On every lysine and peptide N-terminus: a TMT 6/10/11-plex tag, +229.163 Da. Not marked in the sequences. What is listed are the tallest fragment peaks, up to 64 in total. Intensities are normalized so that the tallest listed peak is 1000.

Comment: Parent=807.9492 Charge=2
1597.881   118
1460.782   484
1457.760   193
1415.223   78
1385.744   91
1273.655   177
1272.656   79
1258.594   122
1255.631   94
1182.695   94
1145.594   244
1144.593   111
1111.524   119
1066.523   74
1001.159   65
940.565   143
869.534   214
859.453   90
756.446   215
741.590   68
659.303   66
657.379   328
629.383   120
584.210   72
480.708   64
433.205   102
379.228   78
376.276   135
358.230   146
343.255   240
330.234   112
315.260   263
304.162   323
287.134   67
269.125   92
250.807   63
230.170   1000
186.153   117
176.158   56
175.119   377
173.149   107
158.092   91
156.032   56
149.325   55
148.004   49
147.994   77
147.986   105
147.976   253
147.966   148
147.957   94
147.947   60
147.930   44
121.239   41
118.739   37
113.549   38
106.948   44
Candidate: LQGEVLALEEER
Probability: 0.99
Mods: only the fixed ones | Calculated monoisotopic mass: 1613.8827 Da | Matched intensity: 49% | Backbone bonds with an ion: 9 of 11 | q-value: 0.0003 | Residues the ladder does not order: G3-E4, L8-E9
Annotation:
mz,ion
175.119,y1
304.162,y2
433.205,y3
859.453,y7
1144.593,y10
1272.656,y11
343.255,b1
657.379,b4
756.446,b5
869.534,b6
940.565,b7
1182.695,b9
158.092,y1-NH3
287.134,y2-NH3
1255.631,y11-NH3
315.260,a1
629.383,a4
230.170,whole tag

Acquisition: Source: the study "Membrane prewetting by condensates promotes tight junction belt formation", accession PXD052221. Taxon: Canis lupus familiaris. Sample details: strain: MDCK-II. The digest was prepared with trypsin. Acquisition instrument: Orbitrap Fusion Lumos.